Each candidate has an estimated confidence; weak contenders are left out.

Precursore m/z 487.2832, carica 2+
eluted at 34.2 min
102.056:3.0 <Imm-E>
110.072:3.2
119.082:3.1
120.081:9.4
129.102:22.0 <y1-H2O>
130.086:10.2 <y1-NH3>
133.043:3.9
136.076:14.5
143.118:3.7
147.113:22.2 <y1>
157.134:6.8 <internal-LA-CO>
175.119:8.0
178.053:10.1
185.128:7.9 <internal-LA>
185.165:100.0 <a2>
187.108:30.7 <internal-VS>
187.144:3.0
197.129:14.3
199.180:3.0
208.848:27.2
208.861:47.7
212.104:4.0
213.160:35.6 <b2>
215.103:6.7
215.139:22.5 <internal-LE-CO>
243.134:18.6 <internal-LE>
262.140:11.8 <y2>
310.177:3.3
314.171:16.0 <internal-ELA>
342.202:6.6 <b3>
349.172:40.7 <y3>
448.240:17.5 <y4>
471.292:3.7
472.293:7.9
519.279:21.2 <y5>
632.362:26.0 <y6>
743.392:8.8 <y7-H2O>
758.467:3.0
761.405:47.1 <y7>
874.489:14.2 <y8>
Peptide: VLELAVSDK, probability 0.99
PTMs: none | Theoretical neutral mass: 972.5492 Da | Backbone bonds with an ion: 8 of 8 | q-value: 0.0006 | Order not fixed by the main ion series: none

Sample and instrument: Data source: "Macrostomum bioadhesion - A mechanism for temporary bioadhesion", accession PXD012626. Origin (species): Macrostomum lignano. Sample details: strain: DV1; material: tail tissue; extract: deglycosylated. Proteolytic enzyme: trypsin. The instrument was Q Exactive, and the fragmentation method was HCD.